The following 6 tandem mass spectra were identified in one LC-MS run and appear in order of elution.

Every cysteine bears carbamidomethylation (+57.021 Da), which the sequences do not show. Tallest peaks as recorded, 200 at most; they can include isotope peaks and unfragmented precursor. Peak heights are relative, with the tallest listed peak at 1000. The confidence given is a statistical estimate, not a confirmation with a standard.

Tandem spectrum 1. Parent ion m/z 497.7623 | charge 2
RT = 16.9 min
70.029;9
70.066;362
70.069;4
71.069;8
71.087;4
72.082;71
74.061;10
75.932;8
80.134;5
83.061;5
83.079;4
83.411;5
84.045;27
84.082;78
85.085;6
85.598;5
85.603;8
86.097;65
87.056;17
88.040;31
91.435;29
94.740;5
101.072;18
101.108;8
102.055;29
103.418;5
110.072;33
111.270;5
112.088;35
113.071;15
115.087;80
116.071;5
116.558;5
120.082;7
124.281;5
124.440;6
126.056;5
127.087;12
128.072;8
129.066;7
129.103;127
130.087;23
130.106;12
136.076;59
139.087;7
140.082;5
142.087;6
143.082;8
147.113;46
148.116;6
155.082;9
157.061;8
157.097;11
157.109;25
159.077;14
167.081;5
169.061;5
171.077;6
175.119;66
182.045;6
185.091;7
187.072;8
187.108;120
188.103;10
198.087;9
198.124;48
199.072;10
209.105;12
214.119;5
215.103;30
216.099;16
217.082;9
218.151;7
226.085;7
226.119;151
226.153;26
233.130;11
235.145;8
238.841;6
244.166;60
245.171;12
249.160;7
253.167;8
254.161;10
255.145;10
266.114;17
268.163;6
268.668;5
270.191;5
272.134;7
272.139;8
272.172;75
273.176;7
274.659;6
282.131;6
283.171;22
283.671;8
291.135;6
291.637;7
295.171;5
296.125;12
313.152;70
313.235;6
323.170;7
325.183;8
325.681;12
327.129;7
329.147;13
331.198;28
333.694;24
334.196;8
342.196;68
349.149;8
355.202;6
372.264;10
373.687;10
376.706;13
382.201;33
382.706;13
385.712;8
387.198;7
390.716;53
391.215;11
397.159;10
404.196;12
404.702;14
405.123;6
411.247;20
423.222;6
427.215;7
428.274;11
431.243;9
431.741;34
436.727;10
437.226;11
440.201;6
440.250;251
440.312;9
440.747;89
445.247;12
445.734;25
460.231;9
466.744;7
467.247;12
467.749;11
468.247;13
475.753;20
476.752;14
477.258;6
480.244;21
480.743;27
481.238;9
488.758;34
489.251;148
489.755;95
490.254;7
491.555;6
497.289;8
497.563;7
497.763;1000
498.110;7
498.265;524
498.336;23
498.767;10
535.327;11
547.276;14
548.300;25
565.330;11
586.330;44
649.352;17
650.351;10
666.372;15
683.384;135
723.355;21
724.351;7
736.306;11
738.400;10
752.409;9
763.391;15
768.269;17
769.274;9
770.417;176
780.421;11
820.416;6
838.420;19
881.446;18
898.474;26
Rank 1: DVNTHRPR
Posterior probability: 0.99
Monoisotopic mass: 993.5104 Da; Matched intensity: 59%; Source protein: Casein kinase II subunit alpha (Csnk2a1, Q60737); Position in protein: 14-21
Ion assignments:
- immonium P, 70.066
- immonium P M+1, 71.069
- immonium V, 72.082
- immonium T, 74.061
- immonium N, 87.056
- a1, 88.040
- immonium H, 110.072
- immonium R-NH3, 112.088
- y1-H2O, 157.109
- y1, 175.119
- a2, 187.108
- internal NT-CO, 188.103
- internal NT-H2O, 198.087
- internal VN, 214.119
- b2, 215.103
- internal NT, 216.099
- y2-H2O, 254.161
- y2-NH3, 255.145
- y2, 272.172
- y2 M+1, 273.176
- y4-NH3 2+, 274.659
- y4 2+, 283.171
- y4 2+ M+1, 283.671
- y5-NH3 2+, 325.183
- b3, 329.147
- y5 2+, 333.694
- y5 2+ M+1, 334.196
- y6-NH3 2+, 382.201
- y6-NH3 2+ M+1, 382.706
- y6 2+, 390.716
- y6 2+ M+1, 391.215
- y3-NH3, 411.247
- y3, 428.274
- y7-H2O 2+, 431.243
- y7-NH3 2+, 431.741
- y7 2+, 440.250
- y7 2+ M+1, 440.747
- prec-H2O 2+, 488.758
- prec-NH3 2+, 489.251
- prec-NH3 2+ M+1, 489.755
- prec-NH3 2+ M+2, 490.254
- prec 2+, 497.763
- prec 2+ M+1, 498.265
- prec 2+ M+2, 498.767
- y4, 565.330
- y5-NH3, 649.352
- y5-NH3 M+1, 650.351
- b6, 723.355
- y6-NH3, 763.391
- y6, 780.421
- b7, 820.416

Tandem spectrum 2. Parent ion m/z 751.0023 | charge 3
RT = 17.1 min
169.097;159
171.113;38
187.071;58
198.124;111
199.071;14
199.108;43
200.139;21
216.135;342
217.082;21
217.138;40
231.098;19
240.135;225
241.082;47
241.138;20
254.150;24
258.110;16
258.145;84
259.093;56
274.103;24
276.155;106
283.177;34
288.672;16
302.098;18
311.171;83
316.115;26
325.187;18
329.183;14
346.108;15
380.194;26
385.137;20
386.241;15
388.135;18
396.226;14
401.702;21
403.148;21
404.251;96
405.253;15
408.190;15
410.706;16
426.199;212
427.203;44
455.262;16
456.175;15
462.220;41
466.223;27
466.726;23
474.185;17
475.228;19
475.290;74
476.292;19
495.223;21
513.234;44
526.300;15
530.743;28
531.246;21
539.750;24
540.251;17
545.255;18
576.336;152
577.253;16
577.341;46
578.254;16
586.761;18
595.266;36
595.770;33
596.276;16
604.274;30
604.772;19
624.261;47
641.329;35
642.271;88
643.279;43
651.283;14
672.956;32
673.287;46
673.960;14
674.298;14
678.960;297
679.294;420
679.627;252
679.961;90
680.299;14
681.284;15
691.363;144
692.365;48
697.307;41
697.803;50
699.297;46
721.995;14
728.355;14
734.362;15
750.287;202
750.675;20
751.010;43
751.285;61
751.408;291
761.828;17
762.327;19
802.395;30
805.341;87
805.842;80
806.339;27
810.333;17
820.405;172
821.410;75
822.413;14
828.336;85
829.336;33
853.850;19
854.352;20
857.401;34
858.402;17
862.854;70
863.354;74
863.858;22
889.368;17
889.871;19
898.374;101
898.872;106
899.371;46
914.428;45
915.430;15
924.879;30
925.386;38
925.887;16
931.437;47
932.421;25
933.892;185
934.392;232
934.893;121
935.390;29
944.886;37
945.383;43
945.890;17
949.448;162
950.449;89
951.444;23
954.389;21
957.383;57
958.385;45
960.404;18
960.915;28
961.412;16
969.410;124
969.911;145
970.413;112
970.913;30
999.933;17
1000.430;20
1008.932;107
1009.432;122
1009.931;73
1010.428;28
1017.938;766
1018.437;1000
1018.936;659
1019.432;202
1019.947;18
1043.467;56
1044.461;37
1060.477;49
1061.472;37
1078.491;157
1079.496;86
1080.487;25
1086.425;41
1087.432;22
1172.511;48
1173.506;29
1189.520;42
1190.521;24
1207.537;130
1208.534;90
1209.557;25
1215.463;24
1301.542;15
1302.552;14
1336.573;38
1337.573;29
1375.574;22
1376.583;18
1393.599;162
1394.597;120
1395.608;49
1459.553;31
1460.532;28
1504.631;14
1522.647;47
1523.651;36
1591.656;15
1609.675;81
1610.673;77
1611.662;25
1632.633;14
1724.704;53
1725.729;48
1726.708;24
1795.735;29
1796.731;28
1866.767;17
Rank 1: SKPAAADSEGEEEEEDTAKEK at M+1
Posterior probability: 0.99
Monoisotopic mass: 2248.9819 Da; Matched intensity: 84%; Source protein: ATP-binding cassette sub-family F member 1 (Abcf1, Q6P542); Position in protein: 187-207
Ion assignments:
- internal PA, 169.097
- internal AD, 187.071
- b2-H2O, 198.124
- internal SE-H2O, 199.071
- b2-NH3, 199.108
- internal AK, 200.139
- b2, 216.135
- internal SE, 217.082
- b2 M+1, 217.138
- internal EE-CO, 231.098
- internal PAA, 240.135
- internal EE-H2O, 241.082
- internal PAA M+1, 241.138
- internal AAD, 258.110
- y2-H2O, 258.145
- internal EE, 259.093
- internal ADS, 274.103
- y2, 276.155
- y5 2+, 288.672
- internal PAAA, 311.171
- internal EGE, 316.115
- internal AKE, 329.183
- y3-H2O, 386.241
- internal EEE, 388.135
- y7-H2O 2+, 401.702
- internal ADSE, 403.148
- y3, 404.251
- y3 M+1, 405.253
- y7 2+, 410.706
- internal PAAAD, 426.199
- internal PAAAD M+1, 427.203
- b5, 455.262
- y8-H2O 2+, 466.223
- y8-H2O 2+ M+1, 466.726
- y8 2+, 475.228
- y4, 475.290
- y4 M+1, 476.292
- b11-H2O 2+, 513.234
- b6, 526.300
- y9-H2O 2+, 530.743
- y9-H2O 2+ M+1, 531.246
- y9 2+, 539.750
- y9 2+ M+1, 540.251
- y5, 576.336
- y5 M+1, 577.341
- b12 2+, 586.761
- y10-H2O 2+, 595.266
- y10-H2O 2+ M+1, 595.770
- y10-H2O 2+ M+2, 596.276
- y10 2+, 604.274
- y10 2+ M+1, 604.772
- b7, 641.329
- b13-H2O 2+, 642.271
- b13 2+, 651.283
- y19 3+, 678.960
- y19 3+ M+1, 679.294
- y19 3+ M+2, 679.627
- y19 3+ M+3, 679.961
- y6, 691.363
- y6 M+1, 692.365
- y12 2+, 697.307
- b8, 728.355
- prec 3+, 750.675
- prec 3+ M+1, 751.010
- y13 2+, 761.828
- y13 2+ M+1, 762.327
- y7-H2O, 802.395
- y14 2+, 805.341
- y14 2+ M+1, 805.842
- y14 2+ M+2, 806.339
- y7, 820.405
- y7 M+1, 821.410
- y7 M+2, 822.413
- y15-H2O 2+, 853.850
- y15-H2O 2+ M+1, 854.352
- b9, 857.401
- b9 M+1, 858.402
- y15 2+, 862.854
- y15 2+ M+1, 863.354
- y15 2+ M+2, 863.858
- y16-H2O 2+, 889.368
- y16-H2O 2+ M+1, 889.871
- y16 2+, 898.374
- y16 2+ M+1, 898.872
- y16 2+ M+2, 899.371
- b10, 914.428
- b10 M+1, 915.430
- y17-H2O 2+, 924.879
- y17-NH3 2+, 925.386
- y17-NH3 2+ M+1, 925.887
- y8-H2O, 931.437
- y8-NH3, 932.421
- y17 2+, 933.892
- y17 2+ M+1, 934.392
- y17 2+ M+2, 934.893
- y17 2+ M+3, 935.390
- y8, 949.448
- y8 M+1, 950.449
- y18-H2O 2+, 960.404
- y18 2+, 969.410
- y18 2+ M+1, 969.911
- y18 2+ M+2, 970.413
- y18 2+ M+3, 970.913
- y19-H2O 2+, 1008.932
- y19-H2O 2+ M+1, 1009.432
- y19-H2O 2+ M+2, 1009.931
- y19-H2O 2+ M+3, 1010.428
- y19 2+, 1017.938
- y19 2+ M+1, 1018.437
- y19 2+ M+2, 1018.936
- y19 2+ M+3, 1019.432
- b11, 1043.467
- y9-H2O, 1060.477
- y9-H2O M+1, 1061.472
- y9, 1078.491
- y9 M+1, 1079.496
- b12, 1172.511
- b12 M+1, 1173.506
- y10-H2O, 1189.520
- y10-H2O M+1, 1190.521
- y10, 1207.537
- y10 M+1, 1208.534
- b13, 1301.542
- b13 M+1, 1302.552
- y11, 1336.573
- y11 M+1, 1337.573
- y12, 1393.599
- y12 M+1, 1394.597
- y12 M+2, 1395.608
- y13-H2O, 1504.631
- y13, 1522.647
- y13 M+1, 1523.651
- y14-H2O, 1591.656
- y14, 1609.675
- y14 M+1, 1610.673
- y15, 1724.704
- y16, 1795.735
- y16 M+1, 1796.731
- y17, 1866.767

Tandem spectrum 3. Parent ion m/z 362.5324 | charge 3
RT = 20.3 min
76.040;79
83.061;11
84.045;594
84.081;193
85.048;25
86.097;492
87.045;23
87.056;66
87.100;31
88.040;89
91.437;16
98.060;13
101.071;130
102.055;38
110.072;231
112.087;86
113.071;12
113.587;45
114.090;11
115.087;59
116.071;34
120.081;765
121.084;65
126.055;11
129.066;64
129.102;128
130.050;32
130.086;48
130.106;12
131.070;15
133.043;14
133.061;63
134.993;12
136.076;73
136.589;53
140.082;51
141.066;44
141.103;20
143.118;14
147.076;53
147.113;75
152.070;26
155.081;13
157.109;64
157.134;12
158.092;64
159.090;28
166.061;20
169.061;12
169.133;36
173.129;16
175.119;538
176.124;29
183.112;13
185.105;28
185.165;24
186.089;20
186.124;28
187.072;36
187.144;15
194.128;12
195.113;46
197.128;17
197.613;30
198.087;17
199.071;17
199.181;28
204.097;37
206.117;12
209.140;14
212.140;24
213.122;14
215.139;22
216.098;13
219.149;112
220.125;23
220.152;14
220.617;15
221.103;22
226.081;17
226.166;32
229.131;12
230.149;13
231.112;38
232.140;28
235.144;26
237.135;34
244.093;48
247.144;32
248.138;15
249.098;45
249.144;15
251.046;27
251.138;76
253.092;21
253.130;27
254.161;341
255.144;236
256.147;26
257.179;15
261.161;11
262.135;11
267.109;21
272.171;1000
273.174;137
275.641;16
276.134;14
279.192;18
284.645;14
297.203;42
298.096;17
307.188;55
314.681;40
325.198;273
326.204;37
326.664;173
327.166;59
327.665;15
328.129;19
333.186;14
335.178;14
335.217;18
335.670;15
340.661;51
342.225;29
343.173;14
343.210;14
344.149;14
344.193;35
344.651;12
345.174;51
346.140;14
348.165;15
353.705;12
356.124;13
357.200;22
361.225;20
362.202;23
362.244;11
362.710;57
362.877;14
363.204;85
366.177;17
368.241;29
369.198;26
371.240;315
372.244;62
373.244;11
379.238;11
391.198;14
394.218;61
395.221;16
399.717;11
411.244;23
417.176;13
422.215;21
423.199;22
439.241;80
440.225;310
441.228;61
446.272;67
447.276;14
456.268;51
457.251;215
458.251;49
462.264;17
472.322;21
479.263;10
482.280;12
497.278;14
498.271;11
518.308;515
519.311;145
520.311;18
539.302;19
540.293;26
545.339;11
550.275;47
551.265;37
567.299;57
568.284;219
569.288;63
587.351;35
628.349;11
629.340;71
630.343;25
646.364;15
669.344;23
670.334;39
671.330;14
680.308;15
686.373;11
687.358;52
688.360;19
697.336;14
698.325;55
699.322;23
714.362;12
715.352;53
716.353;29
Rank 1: RPAN[+0.9840]QFVPR
Posterior probability: 0.98
Monoisotopic mass: 1084.5778 Da; Matched intensity: 58%
Ion assignments:
- immonium Q-NH3, 84.045
- immonium Q-NH3 M+1, 85.048
- immonium Q, 101.071
- immonium R-NH3, 112.087
- immonium F, 120.081
- immonium F M+1, 121.084
- y2 2+, 136.589
- y1-H2O, 157.109
- y1-NH3, 158.092
- internal VP-CO, 169.133
- y1, 175.119
- y1 M+1, 176.124
- y3 2+, 186.124
- internal AN[+0.9840], 187.072
- internal VP, 197.128
- internal N[+0.9840]Q-CO, 216.098
- internal FV-CO, 219.149
- internal FV-CO M+1, 220.152
- b4 2+, 220.617
- a2, 226.166
- b2-NH3, 237.135
- internal N[+0.9840]Q, 244.093
- internal FV, 247.144
- b2, 254.161
- y2-NH3, 255.144
- y2-NH3 M+1, 256.147
- y2, 272.171
- y2 M+1, 273.174
- b5-H2O 2+, 275.641
- b5-NH3 2+, 276.134
- b5 2+, 284.645
- a3, 297.203
- b3-H2O, 307.188
- b3, 325.198
- b3 M+1, 326.204
- y3, 371.240
- y3 M+1, 372.244
- y3 M+2, 373.244
- b4-H2O, 422.215
- b4-NH3, 423.199
- b4, 440.225
- b4 M+1, 441.228
- y4, 518.308
- y4 M+1, 519.311
- y4 M+2, 520.311
- a5, 540.293
- b5-H2O, 550.275
- b5, 568.284
- b5 M+1, 569.288
- y5-NH3, 629.340
- y5-NH3 M+1, 630.343
- y5, 646.364
- a6, 687.358
- a6 M+1, 688.360
- b6-H2O, 697.336
- b6-NH3, 698.325
- b6, 715.352
- b6 M+1, 716.353

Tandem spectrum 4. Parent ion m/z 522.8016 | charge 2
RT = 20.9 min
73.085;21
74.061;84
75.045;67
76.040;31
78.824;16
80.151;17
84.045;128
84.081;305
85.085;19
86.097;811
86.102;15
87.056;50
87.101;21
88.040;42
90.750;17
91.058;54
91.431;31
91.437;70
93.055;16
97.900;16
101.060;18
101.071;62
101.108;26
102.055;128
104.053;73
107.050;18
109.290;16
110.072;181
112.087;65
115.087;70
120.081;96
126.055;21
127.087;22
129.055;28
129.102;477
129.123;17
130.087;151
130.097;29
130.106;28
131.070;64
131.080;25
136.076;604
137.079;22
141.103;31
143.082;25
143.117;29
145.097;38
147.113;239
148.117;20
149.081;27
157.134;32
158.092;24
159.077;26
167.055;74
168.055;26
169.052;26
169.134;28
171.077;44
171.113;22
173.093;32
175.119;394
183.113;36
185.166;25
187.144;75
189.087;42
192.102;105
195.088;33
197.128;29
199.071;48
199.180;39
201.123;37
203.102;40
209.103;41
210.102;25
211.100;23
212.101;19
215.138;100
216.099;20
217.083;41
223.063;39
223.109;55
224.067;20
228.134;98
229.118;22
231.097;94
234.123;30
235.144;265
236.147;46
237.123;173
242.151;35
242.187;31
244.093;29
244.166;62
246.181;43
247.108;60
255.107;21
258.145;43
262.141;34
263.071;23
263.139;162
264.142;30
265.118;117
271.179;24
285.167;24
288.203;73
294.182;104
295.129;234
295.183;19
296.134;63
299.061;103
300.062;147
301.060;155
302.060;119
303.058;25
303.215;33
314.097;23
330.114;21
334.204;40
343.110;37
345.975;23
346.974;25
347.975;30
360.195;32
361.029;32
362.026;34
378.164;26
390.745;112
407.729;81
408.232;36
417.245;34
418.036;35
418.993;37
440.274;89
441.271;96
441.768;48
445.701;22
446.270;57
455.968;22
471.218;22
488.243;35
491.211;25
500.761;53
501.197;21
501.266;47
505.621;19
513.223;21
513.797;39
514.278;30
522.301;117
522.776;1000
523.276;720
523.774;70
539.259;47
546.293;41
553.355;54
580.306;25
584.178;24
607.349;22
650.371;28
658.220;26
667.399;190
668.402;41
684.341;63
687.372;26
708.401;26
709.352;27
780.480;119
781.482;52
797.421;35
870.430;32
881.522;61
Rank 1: YTINIHKR
Posterior probability: 0.99
Monoisotopic mass: 1043.5876 Da; Matched intensity: 31%; Source protein: Large ribosomal subunit protein eL31 (Rpl31, P62900); Position in protein: 25-32
Ion assignments:
- immonium T, 74.061
- immonium K-NH3, 84.081
- immonium K-NH3 M+1, 85.085
- immonium L/I, 86.097
- immonium N, 87.056
- immonium L/I M+1, 87.101
- immonium K, 101.108
- immonium H, 110.072
- immonium R-NH3, 112.087
- immonium Y, 136.076
- immonium Y M+1, 137.079
- y1-NH3, 158.092
- y1, 175.119
- a2, 237.123
- b2-H2O, 247.108
- b2, 265.118
- y2, 303.215
- y5 2+, 334.204
- b3-H2O, 360.195
- y6 2+, 390.745
- y3, 440.274
- y7 2+, 441.271
- prec-H2O 2+, 513.797
- y4, 553.355
- y5-NH3, 650.371
- y5, 667.399
- y5 M+1, 668.402
- y6, 780.480
- y6 M+1, 781.482
- y7, 881.522

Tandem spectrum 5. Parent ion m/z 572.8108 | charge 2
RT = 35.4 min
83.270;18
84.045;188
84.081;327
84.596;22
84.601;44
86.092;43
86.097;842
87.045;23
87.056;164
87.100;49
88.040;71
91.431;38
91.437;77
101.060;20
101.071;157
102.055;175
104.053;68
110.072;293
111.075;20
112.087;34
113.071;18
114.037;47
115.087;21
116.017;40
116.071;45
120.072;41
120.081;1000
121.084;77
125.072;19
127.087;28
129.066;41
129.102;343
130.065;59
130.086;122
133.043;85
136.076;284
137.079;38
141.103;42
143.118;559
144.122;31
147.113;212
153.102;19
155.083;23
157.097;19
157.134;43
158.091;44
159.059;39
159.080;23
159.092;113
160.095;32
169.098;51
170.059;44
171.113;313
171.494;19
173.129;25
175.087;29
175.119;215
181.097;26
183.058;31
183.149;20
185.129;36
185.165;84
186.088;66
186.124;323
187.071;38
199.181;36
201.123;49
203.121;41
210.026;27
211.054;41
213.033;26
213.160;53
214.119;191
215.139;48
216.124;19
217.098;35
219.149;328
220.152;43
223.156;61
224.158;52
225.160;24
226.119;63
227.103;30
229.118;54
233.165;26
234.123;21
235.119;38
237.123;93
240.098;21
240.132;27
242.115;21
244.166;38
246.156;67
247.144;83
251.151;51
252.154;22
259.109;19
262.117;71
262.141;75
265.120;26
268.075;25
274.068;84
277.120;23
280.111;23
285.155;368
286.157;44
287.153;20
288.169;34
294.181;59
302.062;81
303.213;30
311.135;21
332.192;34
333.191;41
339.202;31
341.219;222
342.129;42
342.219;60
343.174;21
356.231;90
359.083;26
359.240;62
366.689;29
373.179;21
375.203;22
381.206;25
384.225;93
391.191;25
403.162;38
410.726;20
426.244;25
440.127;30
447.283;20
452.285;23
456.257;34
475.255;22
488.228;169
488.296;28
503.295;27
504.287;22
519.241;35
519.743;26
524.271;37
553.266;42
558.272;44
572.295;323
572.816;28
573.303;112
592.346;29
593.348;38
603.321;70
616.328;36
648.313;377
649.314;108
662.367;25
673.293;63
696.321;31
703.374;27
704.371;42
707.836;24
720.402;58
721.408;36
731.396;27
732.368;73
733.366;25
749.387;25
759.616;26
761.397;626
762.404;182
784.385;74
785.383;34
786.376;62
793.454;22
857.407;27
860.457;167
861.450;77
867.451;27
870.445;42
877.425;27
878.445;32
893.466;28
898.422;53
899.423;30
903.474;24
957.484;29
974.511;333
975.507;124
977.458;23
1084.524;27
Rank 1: AVNVICELAR
Posterior probability: 0.99
Monoisotopic mass: 1143.6070 Da; Matched intensity: 35%; Source protein: AP-3 complex subunit delta-1 (Ap3d1, O54774); Position in protein: 203-212
Ion assignments:
- immonium E-H2O, 84.045
- immonium L/I, 86.097
- immonium N, 87.056
- immonium L/I M+1, 87.100
- immonium E, 102.055
- immonium R-NH3, 112.087
- immonium C(cam), 133.043
- a2, 143.118
- a2 M+1, 144.122
- b2-H2O, 153.102
- y1-NH3, 158.091
- b2, 171.113
- y1, 175.119
- y2, 246.156
- b3, 285.155
- b3 M+1, 286.157
- a4, 356.231
- y3, 359.240
- y6 2+, 381.206
- b4, 384.225
- internal ICE, 403.162
- y5, 648.313
- y5 M+1, 649.314
- y6, 761.397
- y6 M+1, 762.404
- b7, 786.376
- y8-NH3, 957.484
- y8, 974.511
- y8 M+1, 975.507

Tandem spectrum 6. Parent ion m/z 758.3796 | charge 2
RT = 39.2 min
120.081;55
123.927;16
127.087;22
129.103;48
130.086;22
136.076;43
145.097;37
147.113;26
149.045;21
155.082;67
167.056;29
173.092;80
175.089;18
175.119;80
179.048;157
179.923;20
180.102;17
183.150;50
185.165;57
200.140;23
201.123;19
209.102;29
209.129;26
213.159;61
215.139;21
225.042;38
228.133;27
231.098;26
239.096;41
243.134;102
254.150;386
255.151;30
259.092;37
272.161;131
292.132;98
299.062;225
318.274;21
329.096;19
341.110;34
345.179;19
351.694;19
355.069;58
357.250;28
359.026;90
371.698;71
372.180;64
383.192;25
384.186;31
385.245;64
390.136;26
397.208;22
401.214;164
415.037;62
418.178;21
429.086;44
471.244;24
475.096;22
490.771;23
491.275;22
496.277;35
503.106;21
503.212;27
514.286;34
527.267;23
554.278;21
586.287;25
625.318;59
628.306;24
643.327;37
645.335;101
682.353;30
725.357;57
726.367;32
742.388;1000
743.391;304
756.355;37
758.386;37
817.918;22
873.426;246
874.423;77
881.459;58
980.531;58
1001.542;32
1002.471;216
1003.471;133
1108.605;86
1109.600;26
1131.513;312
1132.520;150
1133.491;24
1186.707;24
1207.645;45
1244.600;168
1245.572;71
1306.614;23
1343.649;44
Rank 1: ATVLEEMPPFPER
Posterior probability: 0.99
Monoisotopic mass: 1514.7439 Da; Matched intensity: 67%
Ion assignments:
- immonium F, 120.081
- a2, 145.097
- b2-H2O, 155.082
- b2, 173.092
- y1, 175.119
- internal VL-CO, 185.165
- internal TV, 201.123
- internal VL, 213.159
- internal LE-CO, 215.139
- internal EE-CO, 231.098
- internal LE, 243.134
- b3-H2O, 254.150
- b3-H2O M+1, 255.151
- internal EE, 259.092
- b3, 272.161
- a4, 357.250
- y6 2+, 371.698
- y3-NH3, 384.186
- b4, 385.245
- internal EEM, 390.136
- y3, 401.214
- internal VLEE, 471.244
- b5-H2O, 496.277
- b5, 514.286
- b6-H2O, 625.318
- y5-NH3, 628.306
- b6, 643.327
- y5, 645.335
- y6-NH3, 725.357
- y6-NH3 M+1, 726.367
- y6, 742.388
- y6 M+1, 743.391
- b7-H2O, 756.355
- y7, 873.426
- y7 M+1, 874.423
- y8, 1002.471
- y8 M+1, 1003.471
- y9, 1131.513
- y9 M+1, 1132.520
- y10, 1244.600

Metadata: Biological source: Mus musculus. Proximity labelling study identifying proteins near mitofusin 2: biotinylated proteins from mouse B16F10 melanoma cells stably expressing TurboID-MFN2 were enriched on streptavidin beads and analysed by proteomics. The sample: strain: B16F10; material: cells; genotype: stable expression of TurboID-MFN2; extract: streptavidin pull-down of biotinylated proteins. Protease used: trypsin. Spectra were recorded on Q Exactive using HCD fragmentation.